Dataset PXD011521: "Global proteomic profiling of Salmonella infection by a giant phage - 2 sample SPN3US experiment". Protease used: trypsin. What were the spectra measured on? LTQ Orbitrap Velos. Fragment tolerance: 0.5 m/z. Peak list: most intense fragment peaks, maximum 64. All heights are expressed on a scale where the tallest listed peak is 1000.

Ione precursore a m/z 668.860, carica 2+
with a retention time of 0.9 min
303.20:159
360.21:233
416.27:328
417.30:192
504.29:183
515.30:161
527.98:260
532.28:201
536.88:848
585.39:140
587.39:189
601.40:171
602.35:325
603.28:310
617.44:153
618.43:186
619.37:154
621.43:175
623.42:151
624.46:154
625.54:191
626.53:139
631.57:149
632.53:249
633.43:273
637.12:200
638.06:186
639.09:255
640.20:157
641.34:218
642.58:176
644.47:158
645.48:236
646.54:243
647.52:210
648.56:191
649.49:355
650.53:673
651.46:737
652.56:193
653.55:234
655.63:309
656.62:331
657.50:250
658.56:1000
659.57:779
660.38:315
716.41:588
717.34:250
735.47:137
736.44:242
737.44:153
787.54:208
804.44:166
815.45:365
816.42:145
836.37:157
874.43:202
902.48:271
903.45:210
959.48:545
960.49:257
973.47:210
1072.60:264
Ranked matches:
* YTLGSVNSVIQR: high, 99%
Modifications: none; Formula: C58H97N17O19; Matched intensity: 31%; Bond coverage: 10 of 11; Measured neutral mass: 1335.705 Da
Peak labels: 536.88 (y10(2+)); 716.41 (y6); 959.48 (y9); 815.45 (y7); 416.27 (y3); 602.35 (y5); 902.48 (y8); 1072.60 (y10); 960.49 (y9 iso1); 360.21 (b3-18); 587.39 (y11(2+)); 504.29 (b5-18); 621.43 (b6); 804.44 (b8-18); 515.30 (y4); 303.20 (y2); 816.42 (y7 iso1); 735.47 (b7)